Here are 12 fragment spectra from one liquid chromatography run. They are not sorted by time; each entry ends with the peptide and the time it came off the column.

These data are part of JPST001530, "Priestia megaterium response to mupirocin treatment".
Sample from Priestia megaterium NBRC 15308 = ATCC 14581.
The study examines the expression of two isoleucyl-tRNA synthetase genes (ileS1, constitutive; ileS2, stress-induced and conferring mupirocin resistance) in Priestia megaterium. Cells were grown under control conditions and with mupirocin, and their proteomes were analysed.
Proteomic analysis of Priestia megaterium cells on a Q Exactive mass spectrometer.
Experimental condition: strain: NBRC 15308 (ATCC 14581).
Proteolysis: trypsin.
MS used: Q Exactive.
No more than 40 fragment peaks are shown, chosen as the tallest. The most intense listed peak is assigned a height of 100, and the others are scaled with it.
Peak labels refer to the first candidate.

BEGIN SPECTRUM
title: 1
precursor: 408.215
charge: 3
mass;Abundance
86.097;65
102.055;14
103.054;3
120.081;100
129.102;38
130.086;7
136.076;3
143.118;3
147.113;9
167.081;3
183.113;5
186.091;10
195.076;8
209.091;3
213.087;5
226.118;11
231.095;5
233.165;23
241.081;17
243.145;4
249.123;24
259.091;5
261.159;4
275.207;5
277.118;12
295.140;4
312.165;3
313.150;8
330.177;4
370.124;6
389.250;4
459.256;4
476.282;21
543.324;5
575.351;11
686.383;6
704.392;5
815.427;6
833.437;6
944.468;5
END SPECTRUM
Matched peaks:
* 147.11 = y1 +K
* 275.21 = y2 +K
* 389.25 = y3 +N
* 476.28 = y4 +S
* 575.35 = y5 +V
* 704.39 = y6 +E
* 833.44 = y7 +E
* 261.16 = b2 +LF
* 129.10 = y1-H2O
* 130.09 = y1-NH3
* 459.26 = y4-NH3
* 686.38 = y6-H2O
* 815.43 = y7-H2O
* 944.47 = y8-H2O
* 243.15 = b2-H2O
* 233.17 = a2
* 231.10 = int EE-CO
* 241.08 = int EE-H2O
* 249.12 = int FE-CO
* 259.09 = int EE
* 277.12 = int FE
* 312.17 = int SNK-H2O
* 330.18 = int SNK
* 86.10 = imm. L/I
* 102.06 = imm. E
* 120.08 = imm. F
Proposed peptide: LFEEEVSNKK (prob. 0.99)
tR = 21.2 min

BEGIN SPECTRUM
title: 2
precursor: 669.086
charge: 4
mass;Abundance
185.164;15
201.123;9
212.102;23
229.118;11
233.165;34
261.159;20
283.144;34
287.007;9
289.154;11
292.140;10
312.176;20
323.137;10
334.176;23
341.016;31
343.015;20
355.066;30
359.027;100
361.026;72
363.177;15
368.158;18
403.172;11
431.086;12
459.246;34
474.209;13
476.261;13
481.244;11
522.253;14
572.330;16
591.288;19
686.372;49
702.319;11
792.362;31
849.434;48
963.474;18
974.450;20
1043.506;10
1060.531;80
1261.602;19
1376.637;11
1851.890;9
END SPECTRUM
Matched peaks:
* 312.18 = y2 +HR
* 459.25 = y3 +F
* 572.33 = y4 +L
* 686.37 = y5 +N
* 849.43 = y6 +Y
* 963.47 = y7 +N
* 1060.53 = y8 +P
* 1261.60 = y10 +SN
* 1376.64 = y11 +D
* 1851.89 = y16
* 334.18 = b3 +LGY
* 481.24 = b4 +F
* 1043.51 = y8-NH3
* 522.25 = y8-NH3^2+
* 292.14 = int PGH
* 363.18 = int PGHA
* 368.16 = int GYF
* 476.26 = int PGHAL
* 591.29 = int PGHALD
Proposed peptide: LGYFIVEPGHALDSNPNYNLFHR (prob. 0.99)
tR = 89.3 min

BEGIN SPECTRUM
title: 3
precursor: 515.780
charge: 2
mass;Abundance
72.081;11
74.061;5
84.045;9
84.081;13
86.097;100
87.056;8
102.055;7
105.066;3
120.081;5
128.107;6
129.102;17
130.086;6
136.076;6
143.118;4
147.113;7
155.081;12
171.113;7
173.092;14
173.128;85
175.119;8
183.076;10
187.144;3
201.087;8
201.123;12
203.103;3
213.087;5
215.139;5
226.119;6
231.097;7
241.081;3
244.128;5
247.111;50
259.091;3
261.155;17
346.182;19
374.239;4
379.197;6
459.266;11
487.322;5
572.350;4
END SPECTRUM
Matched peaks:
* 175.12 = y1 +R
* 346.18 = y3 +GN
* 459.27 = y4 +L
* 572.35 = y5 +I
* 201.12 = b2 +SI
* 173.13 = a2
* 143.12 = int LG-CO
* 171.11 = int LG
* 231.10 = int EE-CO
* 241.08 = int EE-H2O
* 259.09 = int EE
* 84.05 = imm. E-H2O
* 86.10 = imm. L/I
* 87.06 = imm. N
* 102.06 = imm. E
Proposed peptide: SIEEILGNR (prob. 0.99)
tR = 54.3 min

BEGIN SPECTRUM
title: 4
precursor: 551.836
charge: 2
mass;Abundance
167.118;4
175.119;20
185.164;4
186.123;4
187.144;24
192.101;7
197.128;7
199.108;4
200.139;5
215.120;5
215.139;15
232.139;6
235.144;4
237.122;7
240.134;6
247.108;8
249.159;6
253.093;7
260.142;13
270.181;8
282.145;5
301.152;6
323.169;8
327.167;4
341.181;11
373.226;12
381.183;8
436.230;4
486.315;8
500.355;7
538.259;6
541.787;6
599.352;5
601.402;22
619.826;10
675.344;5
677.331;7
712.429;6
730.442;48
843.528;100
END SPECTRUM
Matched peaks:
* 175.12 = y1 +R
* 500.36 = y4 +LLV
* 601.40 = y5 +T
* 730.44 = y6 +E
* 843.53 = y7 +I
* 486.32 = y8^2+ +K
* 260.14 = b2 +MK
* 373.23 = b3 +I
* 712.43 = y6-H2O
* 187.14 = int TL-CO
* 197.13 = int TL-H2O
* 215.14 = int TL
Proposed peptide: MKIETLLVR (prob. 0.99)
tR = 50.2 min

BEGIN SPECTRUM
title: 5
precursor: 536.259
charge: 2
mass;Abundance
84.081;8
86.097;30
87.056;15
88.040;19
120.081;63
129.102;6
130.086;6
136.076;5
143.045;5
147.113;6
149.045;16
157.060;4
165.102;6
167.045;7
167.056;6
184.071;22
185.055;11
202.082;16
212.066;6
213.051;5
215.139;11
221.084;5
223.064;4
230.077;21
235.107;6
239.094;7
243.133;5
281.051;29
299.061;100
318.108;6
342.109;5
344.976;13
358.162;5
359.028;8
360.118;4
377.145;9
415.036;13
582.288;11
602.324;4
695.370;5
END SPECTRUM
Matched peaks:
* 147.11 = y1 +K
* 582.29 = y5
* 695.37 = y6 +I
* 230.08 = b2 +ND
* 377.15 = b3 +F
* 129.10 = y1-H2O
* 130.09 = y1-NH3
* 212.07 = b2-H2O
* 213.05 = b2-NH3
* 360.12 = b3-NH3
* 87.06 = a1
* 202.08 = a2
* 84.08 = imm. K-NH3
* 86.10 = imm. L/I
* 88.04 = imm. D
* 120.08 = imm. F
* 136.08 = imm. Y
Proposed peptide: NDFITNGYK (prob. 0.99)
tR = 36.1 min

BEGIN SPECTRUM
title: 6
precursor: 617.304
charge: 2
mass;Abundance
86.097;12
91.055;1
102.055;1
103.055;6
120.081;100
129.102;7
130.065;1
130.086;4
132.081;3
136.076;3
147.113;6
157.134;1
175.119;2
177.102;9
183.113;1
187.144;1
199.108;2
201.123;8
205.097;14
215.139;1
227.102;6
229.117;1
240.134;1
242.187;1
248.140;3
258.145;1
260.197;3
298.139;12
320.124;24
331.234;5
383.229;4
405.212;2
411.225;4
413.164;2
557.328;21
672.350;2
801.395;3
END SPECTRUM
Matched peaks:
* 147.11 = y1 +K
* 260.20 = y2 +L
* 331.23 = y3 +A
* 557.33 = y5 +PE
* 672.35 = y6 +D
* 801.40 = y7 +E
* 205.10 = b2 +FG
* 320.12 = b3 +D
* 129.10 = y1-H2O
* 130.09 = y1-NH3
* 242.19 = y2-H2O
* 177.10 = a2
* 199.11 = int PE-CO
* 201.12 = int DL-CO
* 227.10 = int PE
* 229.12 = int DL
* 298.14 = int PEA
* 411.23 = int PEAL
* 413.16 = int DPEA
* 86.10 = imm. L/I
* 102.06 = imm. E
* 120.08 = imm. F
Proposed peptide: FGDLEDPEALK (prob. 0.99)
tR = 59.2 min

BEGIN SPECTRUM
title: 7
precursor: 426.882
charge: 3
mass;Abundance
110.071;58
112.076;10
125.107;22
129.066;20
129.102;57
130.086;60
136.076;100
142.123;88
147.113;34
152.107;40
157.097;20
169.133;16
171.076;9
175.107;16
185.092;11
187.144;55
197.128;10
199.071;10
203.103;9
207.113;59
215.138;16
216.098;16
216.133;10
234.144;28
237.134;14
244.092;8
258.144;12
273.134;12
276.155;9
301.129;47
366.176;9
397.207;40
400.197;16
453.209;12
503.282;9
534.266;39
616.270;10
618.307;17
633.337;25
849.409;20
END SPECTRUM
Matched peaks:
* 147.11 = y1 +K
* 234.14 = y2 +S
* 397.21 = y3 +Y
* 534.27 = y4 +H
* 633.34 = y5 +V
* 849.41 = y7 +SE
* 215.14 = b2 +LT
* 129.10 = y1-H2O
* 130.09 = y1-NH3
* 216.13 = y2-H2O
* 197.13 = b2-H2O
* 187.14 = a2
* 175.11 = int TT-CO
* 185.09 = int TT-H2O
* 203.10 = int TT
* 216.10 = int TN
* 237.13 = int VH
* 273.13 = int HY-CO
* 301.13 = int HY
* 366.18 = int EVH
* 400.20 = int VHY
* 453.21 = int SEVH
* 110.07 = imm. H
* 136.08 = imm. Y
Proposed peptide: LTTNSEVHYSK (prob. 0.99)
tR = 15.4 min

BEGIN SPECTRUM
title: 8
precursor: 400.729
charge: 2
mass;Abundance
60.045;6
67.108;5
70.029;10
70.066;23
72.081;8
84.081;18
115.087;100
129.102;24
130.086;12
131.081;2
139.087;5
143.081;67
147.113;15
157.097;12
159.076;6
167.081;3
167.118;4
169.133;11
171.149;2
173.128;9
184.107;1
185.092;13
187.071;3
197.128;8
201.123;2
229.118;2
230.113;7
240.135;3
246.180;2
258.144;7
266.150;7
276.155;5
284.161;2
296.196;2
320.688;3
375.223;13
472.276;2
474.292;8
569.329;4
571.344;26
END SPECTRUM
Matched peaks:
* 147.11 = y1 +K
* 276.16 = y2 +E
* 375.22 = y3 +V
* 474.29 = y4 +V
* 571.34 = y5 +P
* 143.08 = b2 +AA
* 230.11 = b3 +S
* 129.10 = y1-H2O
* 130.09 = y1-NH3
* 258.14 = y2-H2O
* 320.69 = y6-H2O^2+
* 115.09 = a2
* 131.08 = int AS-CO
* 157.10 = int SP-CO
* 159.08 = int AS
* 167.08 = int SP-H2O
* 169.13 = int PV-CO
* 185.09 = int SP
* 197.13 = int PV
* 201.12 = int VE-CO
* 229.12 = int VE
* 266.15 = int SPV-H2O
* 284.16 = int SPV
* 296.20 = int PVV
* 60.05 = imm. S
* 70.07 = imm. P
* 72.08 = imm. V
* 84.08 = imm. K-NH3
Proposed peptide: AASPVVEK (prob. 0.99)
tR = 14.4 min

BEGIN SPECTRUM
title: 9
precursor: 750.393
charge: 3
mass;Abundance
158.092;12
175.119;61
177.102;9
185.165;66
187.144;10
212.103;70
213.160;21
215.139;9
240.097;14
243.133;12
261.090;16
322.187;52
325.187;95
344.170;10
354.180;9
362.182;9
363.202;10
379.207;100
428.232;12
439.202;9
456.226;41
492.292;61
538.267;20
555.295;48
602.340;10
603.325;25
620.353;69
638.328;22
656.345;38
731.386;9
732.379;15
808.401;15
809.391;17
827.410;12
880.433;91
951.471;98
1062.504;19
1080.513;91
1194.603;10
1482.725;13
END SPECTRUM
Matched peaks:
* 175.12 = y1 +R
* 322.19 = y2 +F
* 379.21 = y3 +G
* 492.29 = y4 +L
* 620.35 = y5 +Q
* 880.43 = y7 +ME
* 951.47 = y8 +A
* 1080.51 = y9 +E
* 1482.73 = y13
* 213.16 = b2 +VL
* 158.09 = y1-NH3
* 362.18 = y3-NH3
* 603.33 = y5-NH3
* 731.39 = y6-H2O
* 1062.50 = y9-H2O
* 185.17 = a2
* 187.14 = int TI-CO
* 212.10 = int PN
* 215.14 = int TI
* 243.13 = int IE
* 261.09 = int ME
* 325.19 = int LPN
* 456.23 = int PNLM
* 555.30 = int PNLMV
* 656.35 = int PNLMVT
Proposed peptide: VLPNLMVTSTIEAMEQLGFR (prob. 0.90) or VLPNMLVTSTIEAMEQLGFR (prob. 0.10)
The order of two neighbouring residues is in doubt.
tR = 109.8 min

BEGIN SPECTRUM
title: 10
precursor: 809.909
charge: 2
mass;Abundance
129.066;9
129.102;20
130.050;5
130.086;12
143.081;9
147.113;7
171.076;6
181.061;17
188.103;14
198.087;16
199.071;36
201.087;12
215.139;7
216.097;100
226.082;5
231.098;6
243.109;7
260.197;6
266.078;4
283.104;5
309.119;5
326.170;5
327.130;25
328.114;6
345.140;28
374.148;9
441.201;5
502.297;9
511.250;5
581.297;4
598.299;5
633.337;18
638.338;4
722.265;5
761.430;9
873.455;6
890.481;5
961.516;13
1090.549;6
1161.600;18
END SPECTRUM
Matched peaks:
* 147.11 = y1 +K
* 260.20 = y2 +L
* 502.30 = y4 +NQ
* 633.34 = y5 +M
* 761.43 = y6 +K
* 890.48 = y7 +E
* 961.52 = y8 +A
* 1090.55 = y9 +E
* 1161.60 = y10 +A
* 581.30 = y10^2+
* 216.10 = b2 +NT
* 345.14 = b3 +E
* 129.10 = y1-H2O
* 130.09 = y1-NH3
* 873.46 = y7-NH3
* 198.09 = b2-H2O
* 199.07 = b2-NH3
* 327.13 = b3-H2O
* 328.11 = b3-NH3
* 441.20 = b4-NH3
* 511.25 = b5-H2O
* 188.10 = a2
* 201.09 = int AE
* 231.10 = int TE
* 243.11 = int NQ
* 374.15 = int MNQ
Proposed peptide: NTEIAEAEKMNQLK (prob. 0.99)
tR = 34.9 min

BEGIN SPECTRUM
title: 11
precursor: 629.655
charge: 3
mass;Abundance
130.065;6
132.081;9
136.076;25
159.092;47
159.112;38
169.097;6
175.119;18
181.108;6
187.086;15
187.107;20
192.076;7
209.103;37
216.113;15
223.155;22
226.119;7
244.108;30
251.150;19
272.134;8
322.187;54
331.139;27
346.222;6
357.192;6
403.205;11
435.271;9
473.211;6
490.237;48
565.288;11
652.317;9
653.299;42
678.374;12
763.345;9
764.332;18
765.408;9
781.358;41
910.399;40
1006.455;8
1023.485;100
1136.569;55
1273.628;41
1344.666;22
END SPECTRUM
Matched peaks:
* 175.12 = y1 +R
* 403.21 = y3 +NN
* 490.24 = y4 +S
* 653.30 = y5 +Y
* 781.36 = y6 +Q
* 910.40 = y7 +E
* 1023.49 = y8 +L
* 1136.57 = y9 +I
* 1273.63 = y10 +H
* 1344.67 = y11 +A
* 187.11 = b2 +VS
* 272.13 = y2-NH3
* 473.21 = y4-NH3
* 763.35 = y6-H2O
* 764.33 = y6-NH3
* 1006.46 = y8-NH3
* 169.10 = b2-H2O
* 226.12 = b3-H2O
* 159.11 = a2
* 181.11 = int AH-CO
* 209.10 = int AH
* 216.11 = int GW-CO
* 223.16 = int HI-CO
* 244.11 = int GW
* 251.15 = int HI
* 322.19 = int IAH
* 331.14 = int SGW
* 357.19 = int GWI
* 435.27 = int IAHI
* 136.08 = imm. Y
* 159.09 = imm. W
Proposed peptide: VSGWIAHILEQYSNNR (prob. 0.99)
tR = 96.1 min

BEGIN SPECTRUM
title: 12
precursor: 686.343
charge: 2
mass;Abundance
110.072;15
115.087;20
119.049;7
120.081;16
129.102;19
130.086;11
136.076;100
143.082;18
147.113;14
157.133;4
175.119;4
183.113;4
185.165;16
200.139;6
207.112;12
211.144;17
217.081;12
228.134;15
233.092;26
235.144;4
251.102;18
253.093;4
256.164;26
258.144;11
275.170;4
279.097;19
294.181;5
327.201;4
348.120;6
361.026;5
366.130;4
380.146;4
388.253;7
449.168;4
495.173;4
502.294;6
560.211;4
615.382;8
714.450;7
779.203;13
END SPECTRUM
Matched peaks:
* 147.11 = y1 +K
* 275.17 = y2 +Q
* 388.25 = y3 +L
* 502.29 = y4 +N
* 615.38 = y5 +L
* 714.45 = y6 +V
* 279.10 = b2 +YD
* 366.13 = b3 +S
* 495.17 = b4 +E
* 129.10 = y1-H2O
* 130.09 = y1-NH3
* 258.14 = y2-NH3
* 348.12 = b3-H2O
* 251.10 = a2
* 200.14 = int LN-CO
* 217.08 = int SE
* 228.13 = int LN
* 327.20 = int VLN
* 380.15 = int SEY
* 136.08 = imm. Y
Proposed peptide: YDSEYVLNLQK (prob. 0.99)
tR = 59.9 min